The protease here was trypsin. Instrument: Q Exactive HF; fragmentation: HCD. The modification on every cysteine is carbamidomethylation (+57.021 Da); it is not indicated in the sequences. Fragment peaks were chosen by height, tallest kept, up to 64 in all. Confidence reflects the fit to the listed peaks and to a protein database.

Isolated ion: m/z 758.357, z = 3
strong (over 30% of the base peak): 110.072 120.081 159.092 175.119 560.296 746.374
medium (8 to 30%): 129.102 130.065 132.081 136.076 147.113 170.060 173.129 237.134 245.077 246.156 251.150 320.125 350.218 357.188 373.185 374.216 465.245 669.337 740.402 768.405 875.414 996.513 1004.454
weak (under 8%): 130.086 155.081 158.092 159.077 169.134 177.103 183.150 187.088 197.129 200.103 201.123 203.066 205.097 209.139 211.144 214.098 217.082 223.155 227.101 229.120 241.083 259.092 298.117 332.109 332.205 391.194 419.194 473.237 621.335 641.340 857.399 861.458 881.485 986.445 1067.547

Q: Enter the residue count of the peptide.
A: 19 residues long.

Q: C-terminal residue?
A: Arginine, R.

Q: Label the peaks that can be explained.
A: y1 +R 175.119, y2 +A 246.156, y3 +Q 374.216, y4 +W 560.296, y5 +W 746.374, y6 +E 875.414, y7 +E 1004.454, b2 +FG 205.097, b3 +D 320.125, b4 +V 419.194, b6 +LH 669.337, b7 +V 768.405, b8 +L 881.485, b9 +D 996.513, b10 +A 1067.547, b15++ 857.399, y1-NH3 158.092, y3-NH3 357.188, y7-H2O 986.445, b2-H2O 187.088, a2 177.103, a6 641.340, AS internal 159.077, QA internal 200.103, LD-CO internal 201.123, SD internal 203.066, HV-CO internal 209.139, DE-CO internal 217.082, LH-CO internal 223.155, LD internal 229.120, HV internal 237.134, EE-H2O internal 241.083, DE internal 245.077, LH internal 251.150, EE internal 259.092, SDE internal 332.109, VLH internal 350.218, DVLH internal 465.245, Imm-H 110.072, Imm-F 120.081, Imm-W 159.092

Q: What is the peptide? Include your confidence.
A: FGDVLHVLDASDEEWWQAR [99%]

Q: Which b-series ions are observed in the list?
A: b2, b3, b4, b6, b7, b8, b9, b10 and b15.

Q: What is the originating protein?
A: Discs large MAGUK scaffold protein 4 (A0ABI7XN48), residues 526 to 544 (not unique: other genes encoding it, 6).